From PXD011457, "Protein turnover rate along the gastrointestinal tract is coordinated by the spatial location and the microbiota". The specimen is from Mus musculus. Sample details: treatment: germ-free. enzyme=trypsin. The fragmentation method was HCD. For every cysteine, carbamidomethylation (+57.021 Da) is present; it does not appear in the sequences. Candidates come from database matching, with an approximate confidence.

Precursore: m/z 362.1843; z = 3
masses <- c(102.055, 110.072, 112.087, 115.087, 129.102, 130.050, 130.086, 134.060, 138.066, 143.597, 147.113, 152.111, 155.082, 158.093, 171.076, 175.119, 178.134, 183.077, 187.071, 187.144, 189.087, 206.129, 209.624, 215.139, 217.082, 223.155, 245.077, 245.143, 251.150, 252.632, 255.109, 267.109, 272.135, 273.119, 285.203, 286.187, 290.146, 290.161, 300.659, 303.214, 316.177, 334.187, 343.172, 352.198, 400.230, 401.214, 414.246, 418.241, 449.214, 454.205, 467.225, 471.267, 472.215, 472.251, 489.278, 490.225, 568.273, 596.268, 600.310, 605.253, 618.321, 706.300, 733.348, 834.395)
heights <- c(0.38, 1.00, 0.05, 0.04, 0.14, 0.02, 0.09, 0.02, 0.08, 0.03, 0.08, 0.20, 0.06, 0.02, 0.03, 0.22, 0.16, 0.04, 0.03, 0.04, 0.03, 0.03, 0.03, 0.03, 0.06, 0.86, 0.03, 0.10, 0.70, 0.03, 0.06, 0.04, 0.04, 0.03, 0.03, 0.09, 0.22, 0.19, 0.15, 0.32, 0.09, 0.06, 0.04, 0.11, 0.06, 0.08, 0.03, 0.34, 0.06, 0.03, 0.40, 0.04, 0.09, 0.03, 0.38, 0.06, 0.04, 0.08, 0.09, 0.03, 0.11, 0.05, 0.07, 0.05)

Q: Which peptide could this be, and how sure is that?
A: HITDEADRK
Confidence: very high

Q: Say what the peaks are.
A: 110.072 = Imm-H | 223.155 = a2 | 251.150 = b2 | 467.225 = b4 | 102.055 = Imm-E | 489.278 = y4 | 418.241 = y3 | 303.214 = y2 | 152.111 = y2^2 | 300.659 = y5-H2O^2 | 129.102 = y1-H2O | 352.198 = b3 | 618.321 = y5 | 245.143 = y4^2 | 472.215 = int(EADR) | 286.187 = y2-NH3 | 600.310 = y5-H2O | 130.086 = y1-NH3 | 596.268 = b5 | 147.113 = y1 | 401.214 = y3-NH3 | 733.348 = y6 | 400.230 = y3-H2O | 334.187 = b3-H2O | 217.082 = int(TD) | 449.214 = b4-H2O | 834.395 = y7 | 112.087 = Imm-R-NH3 | 187.144 = int(IT-CO) | 343.172 = int(ADR) | 272.135 = int(DR) | 471.267 = y4-H2O | 568.273 = a5 | 472.251 = y4-NH3 | 187.071 = int(AD) | 215.139 = int(IT) | 143.597 = y2-NH3^2 | 209.624 = y3^2 | 189.087 = int(TD-CO) | 245.077 = int(DE) | 285.203 = y2-H2O

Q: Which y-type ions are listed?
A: y1, y2, y3, y4, y5, y6 and y7.

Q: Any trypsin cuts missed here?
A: 1: after R8.